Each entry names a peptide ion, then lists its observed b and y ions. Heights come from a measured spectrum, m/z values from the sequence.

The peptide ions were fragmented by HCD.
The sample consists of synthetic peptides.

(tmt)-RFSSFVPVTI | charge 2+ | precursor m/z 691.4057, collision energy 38
132.102	14	y1
233.150	68	y2
332.218	4	y3
386.271	4	b1
427.740	44	b5²⁺
429.271	20	y4
477.274	90	b6²⁺
525.800	100	b7²⁺
575.335	36	b8²⁺
620.372	4	b3
625.858	22	b9²⁺
707.404	8	b4
854.472	50	b5
953.541	78	b6
1050.593	3	b7
1149.662	10	b8

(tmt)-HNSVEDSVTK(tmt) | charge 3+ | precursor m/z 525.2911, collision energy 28
284.656	23	b3²⁺
288.700	2	y3²⁺
334.190	7	b4²⁺
367.229	4	b1
376.276	25	y1
398.711	20	b5²⁺
456.225	32	b6²⁺
477.323	100	y2
481.272	3	b2
499.741	34	b7²⁺
549.275	3	b8²⁺
568.304	9	b3
576.392	16	y3
599.799	4	b9²⁺
663.424	9	y4
667.372	13	b4
778.451	12	y5
796.415	7	b5
907.493	8	y6
911.442	6	b6
998.474	5	b7

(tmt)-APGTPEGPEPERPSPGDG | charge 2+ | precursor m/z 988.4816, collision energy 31
301.207	100	b1
345.140	12	y4
398.260	2	b2
455.282	4	b3
529.225	5	y6
556.329	27	b4
685.326	9	y7
710.821	10	y14²⁺
724.373	12	b12²⁺
761.344	1	y15²⁺
772.899	2	b13²⁺
782.425	13	b6
816.415	4	b14²⁺
838.382	22	y17²⁺
839.446	3	b7
893.452	2	b16²⁺
911.422	17	y9
950.966	58	b17²⁺
1065.541	10	b9
1137.517	4	y11
1194.539	14	y12
1291.637	2	b11
1420.634	11	y14
1578.703	1	y16
1675.756	11	y17

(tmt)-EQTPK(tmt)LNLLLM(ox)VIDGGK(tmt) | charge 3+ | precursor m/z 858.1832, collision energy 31
359.213	9	b1
376.276	9	y1
433.297	9	y2
482.770	1	y7²⁺
487.271	5	b2
490.319	77	y3
521.818	5	b5²⁺
539.312	3	y8²⁺
578.361	10	b6²⁺
588.319	13	b3
605.346	60	y4
635.382	22	b7²⁺
652.396	1	y10²⁺
691.924	53	b8²⁺
718.430	62	y5
748.466	91	b9²⁺
805.008	100	b10²⁺
817.498	35	y6
878.526	69	b11²⁺
928.060	63	b12²⁺
964.534	24	y7
984.602	36	b13²⁺
993.115	10	y14²⁺
1042.115	50	b14²⁺
1042.630	50	b5
1043.639	6	y15²⁺
1070.626	5	b15²⁺
1077.618	21	y8
1099.137	4	b16²⁺
1107.668	5	y16²⁺
1155.714	4	b6
1190.702	8	y9
1269.757	4	b7
1303.786	3	y10
1382.841	4	b8
1417.829	3	y11
1495.925	5	b9
1609.009	4	b10

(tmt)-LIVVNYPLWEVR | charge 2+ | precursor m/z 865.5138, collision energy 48
175.119	43	y1
274.187	39	y2
343.254	100	b1
403.230	4	y3
456.338	65	b2
555.407	47	b3
589.309	5	y4
654.475	24	b4
702.393	2	y5
768.518	35	b5
799.446	11	y6
931.581	6	b6
962.509	3	y7
1076.552	2	y8
1175.621	3	y9
1274.689	2	y10

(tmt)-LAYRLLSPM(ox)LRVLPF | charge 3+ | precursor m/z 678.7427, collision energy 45
166.086	4	y1
263.139	100	y2
343.254	27	b1
367.232	37	b4²⁺
376.223	5	y3
414.291	50	b2
423.774	5	b5²⁺
480.316	10	b6²⁺
523.832	31	b7²⁺
572.358	6	b8²⁺
577.355	21	b3
631.393	6	y5
645.876	6	b9²⁺
702.418	3	b10²⁺
733.456	5	b4
744.477	10	y6
846.540	4	b5
959.624	3	b6